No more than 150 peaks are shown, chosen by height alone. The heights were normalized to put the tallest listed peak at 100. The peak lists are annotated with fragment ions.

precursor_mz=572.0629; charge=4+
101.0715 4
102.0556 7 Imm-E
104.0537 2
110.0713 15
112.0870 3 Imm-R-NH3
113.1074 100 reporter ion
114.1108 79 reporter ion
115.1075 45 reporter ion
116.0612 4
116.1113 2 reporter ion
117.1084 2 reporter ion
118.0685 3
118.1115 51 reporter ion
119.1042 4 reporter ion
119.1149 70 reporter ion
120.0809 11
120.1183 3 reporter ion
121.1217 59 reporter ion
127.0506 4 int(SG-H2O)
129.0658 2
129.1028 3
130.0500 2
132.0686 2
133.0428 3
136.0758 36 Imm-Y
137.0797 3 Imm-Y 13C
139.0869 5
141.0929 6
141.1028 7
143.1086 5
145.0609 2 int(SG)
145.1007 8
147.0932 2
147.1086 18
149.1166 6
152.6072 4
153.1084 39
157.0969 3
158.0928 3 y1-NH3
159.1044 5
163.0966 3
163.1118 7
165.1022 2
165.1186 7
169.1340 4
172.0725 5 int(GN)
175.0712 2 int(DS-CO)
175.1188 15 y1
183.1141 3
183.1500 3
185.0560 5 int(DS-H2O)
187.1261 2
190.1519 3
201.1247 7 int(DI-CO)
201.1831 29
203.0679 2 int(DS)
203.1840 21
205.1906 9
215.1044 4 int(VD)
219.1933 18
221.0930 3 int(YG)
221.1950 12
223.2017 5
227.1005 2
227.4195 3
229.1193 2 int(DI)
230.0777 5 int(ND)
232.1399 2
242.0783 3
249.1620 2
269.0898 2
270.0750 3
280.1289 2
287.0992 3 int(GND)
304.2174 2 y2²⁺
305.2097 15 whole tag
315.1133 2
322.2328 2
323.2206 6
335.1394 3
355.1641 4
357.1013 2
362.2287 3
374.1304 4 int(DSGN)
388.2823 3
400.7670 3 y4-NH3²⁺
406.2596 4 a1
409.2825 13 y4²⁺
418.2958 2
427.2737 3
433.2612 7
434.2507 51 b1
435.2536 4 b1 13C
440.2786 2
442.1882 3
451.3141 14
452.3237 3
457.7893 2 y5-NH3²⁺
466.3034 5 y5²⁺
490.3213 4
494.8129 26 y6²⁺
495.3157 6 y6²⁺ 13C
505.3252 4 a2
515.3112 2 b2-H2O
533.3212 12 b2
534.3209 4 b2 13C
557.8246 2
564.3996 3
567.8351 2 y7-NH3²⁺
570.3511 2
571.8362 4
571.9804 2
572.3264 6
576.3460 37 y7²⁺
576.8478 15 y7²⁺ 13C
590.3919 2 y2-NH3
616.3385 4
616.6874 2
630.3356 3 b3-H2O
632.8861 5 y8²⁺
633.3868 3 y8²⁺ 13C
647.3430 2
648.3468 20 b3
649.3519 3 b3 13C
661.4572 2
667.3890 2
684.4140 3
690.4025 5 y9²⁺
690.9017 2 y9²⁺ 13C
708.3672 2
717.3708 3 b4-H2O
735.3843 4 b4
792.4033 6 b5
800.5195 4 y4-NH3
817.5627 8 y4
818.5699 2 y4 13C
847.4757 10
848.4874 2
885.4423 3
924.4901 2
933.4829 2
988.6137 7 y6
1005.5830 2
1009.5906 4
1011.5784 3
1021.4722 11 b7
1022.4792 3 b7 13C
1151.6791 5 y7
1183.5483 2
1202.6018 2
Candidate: (itraq8)-EVDSGNDIYGNPIK(itraq8)R
Confidence: secure
Other possibilities: none in contention
Modified residues: an iTRAQ 8-plex tag on the N-terminus and an iTRAQ 8-plex tag on K14 | Chemical formula: C85[13C]14H161N27[15N]2O32 | Error: -2.1 ppm | Share of listed intensity explained: 66% | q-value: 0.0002 | Precursor neutral mass: 2284.222 Da | Residues whose order the peaks leave open: P12-I13

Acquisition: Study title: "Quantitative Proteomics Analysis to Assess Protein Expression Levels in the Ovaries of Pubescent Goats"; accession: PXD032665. The sample comes from Capra hircus. Conditions of this sample: strain: Anhui white goat; material: ovary; itraq mix: prepubertal and pubertal ovaries. Protease for the digest: trypsin. The peptides were measured on Q Exactive HF.